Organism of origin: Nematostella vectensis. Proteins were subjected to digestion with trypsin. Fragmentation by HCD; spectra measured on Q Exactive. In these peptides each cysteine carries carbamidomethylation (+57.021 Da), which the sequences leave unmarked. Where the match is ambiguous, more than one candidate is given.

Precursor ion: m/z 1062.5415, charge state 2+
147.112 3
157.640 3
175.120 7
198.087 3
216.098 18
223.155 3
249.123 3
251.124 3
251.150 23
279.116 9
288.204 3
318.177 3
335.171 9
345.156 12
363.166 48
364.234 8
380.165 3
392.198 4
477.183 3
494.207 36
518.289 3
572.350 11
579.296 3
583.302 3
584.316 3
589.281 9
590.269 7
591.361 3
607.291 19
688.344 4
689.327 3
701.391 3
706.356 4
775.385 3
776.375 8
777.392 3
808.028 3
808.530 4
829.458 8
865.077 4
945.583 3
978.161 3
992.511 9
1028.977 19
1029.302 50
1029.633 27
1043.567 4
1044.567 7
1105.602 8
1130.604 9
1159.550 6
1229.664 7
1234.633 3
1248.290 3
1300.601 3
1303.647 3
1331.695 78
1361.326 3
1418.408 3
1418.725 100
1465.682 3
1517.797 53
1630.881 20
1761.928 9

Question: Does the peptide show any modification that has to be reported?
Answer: No modifications to list.

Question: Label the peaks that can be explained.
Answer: 175.120 -> y1 +R, 288.204 -> y2 +L, 572.350 -> y5 +GQV, 701.391 -> y6 +E, 829.458 -> y7 +Q, 992.511 -> y8 +Y, 1105.602 -> y9 +L, 1234.633 -> y10 +E, 1331.695 -> y11 +P, 1418.725 -> y12 +S, 1517.797 -> y13 +V, 1630.881 -> y14 +I, 1761.928 -> y15 +M, 216.098 -> b2 +NT, 363.166 -> b3 +F, 494.207 -> b4 +M, 607.291 -> b5 +I, 706.356 -> b6 +V, 198.087 -> b2-H2O, 345.156 -> b3-H2O, 477.183 -> b4-NH3, 589.281 -> b5-H2O, 590.269 -> b5-NH3, 688.344 -> b6-H2O, 689.327 -> b6-NH3, 775.385 -> b7-H2O, 335.171 -> a3, 579.296 -> a5, 249.123 -> int. TF, 279.116 -> int. FM, 380.165 -> int. TFM, 392.198 -> int. FMI

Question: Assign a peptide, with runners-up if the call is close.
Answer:
1. NTFMIVSPELYQEGQVLR (0.99)

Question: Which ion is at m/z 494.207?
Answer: Assignment for m/z 494.207: b4, i.e. the first 4 residues (NTFM), charge 1+.

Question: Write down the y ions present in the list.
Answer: y1, y2, y5, y6, y7, y8, y9, y10, y11, y12, y13, y14 and y15.